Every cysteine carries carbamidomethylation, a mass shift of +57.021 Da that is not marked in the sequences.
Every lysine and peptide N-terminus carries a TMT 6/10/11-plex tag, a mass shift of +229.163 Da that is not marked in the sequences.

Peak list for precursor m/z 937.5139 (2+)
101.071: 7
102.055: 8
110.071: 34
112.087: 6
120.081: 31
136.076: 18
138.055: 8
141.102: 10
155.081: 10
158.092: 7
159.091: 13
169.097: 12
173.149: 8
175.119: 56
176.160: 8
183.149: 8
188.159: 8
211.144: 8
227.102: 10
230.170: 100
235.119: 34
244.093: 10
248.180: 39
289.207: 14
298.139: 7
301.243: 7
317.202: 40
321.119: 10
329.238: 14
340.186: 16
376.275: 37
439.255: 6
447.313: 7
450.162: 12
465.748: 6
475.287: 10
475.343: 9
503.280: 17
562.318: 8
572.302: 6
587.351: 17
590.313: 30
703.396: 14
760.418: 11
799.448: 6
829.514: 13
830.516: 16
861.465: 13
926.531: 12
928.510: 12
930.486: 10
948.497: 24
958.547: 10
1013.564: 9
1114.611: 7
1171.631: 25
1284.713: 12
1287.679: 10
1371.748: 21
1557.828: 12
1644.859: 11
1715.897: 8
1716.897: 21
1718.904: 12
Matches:
- SWSLGTSPLEVLAER 99%
Modified residues: only the fixed ones; Calculated monoisotopic mass: 1873.0148 Da; Explained intensity: 56%; Backbone bonds with an ion: 9 of 14; Source protein: [F-actin]-monooxygenase MICAL3 (Mical3, Q8CJ19); Observed mass: 1873.013 Da
Ions assigned: immonium E = 102.055; immonium R-NH3 = 112.087; y1-NH3 = 158.092; immonium W = 159.091; y1 = 175.119; PL-CO internal = 183.149; PL internal = 211.144; tag ion = 230.170; a1 = 289.207; b1 = 317.202; PLE internal = 340.186; PLEV internal = 439.255; a2 = 475.287; b2 = 503.280; a3 = 562.318; b3-H2O = 572.302; y5 = 587.351; b3 = 590.313; b4 = 703.396; b5 = 760.418; b6 = 861.465; y8 = 926.531; parent-H2O++ = 928.510; b7-H2O = 930.486; b7 = 948.497; y9 = 1013.564; y10 = 1114.611; y11 = 1171.631; y12 = 1284.713; b10 = 1287.679; y13 = 1371.748; y14 = 1557.828

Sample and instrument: Sample from Mus musculus. Experimental condition: material: primary lung fibroblasts; tmt channels: control, hypoosmotic, hyperosmotic, low temperature, high temperature (duplicates) mixed in one run. The digest was prepared with trypsin. Spectra from Q Exactive, fragmentation method HCD.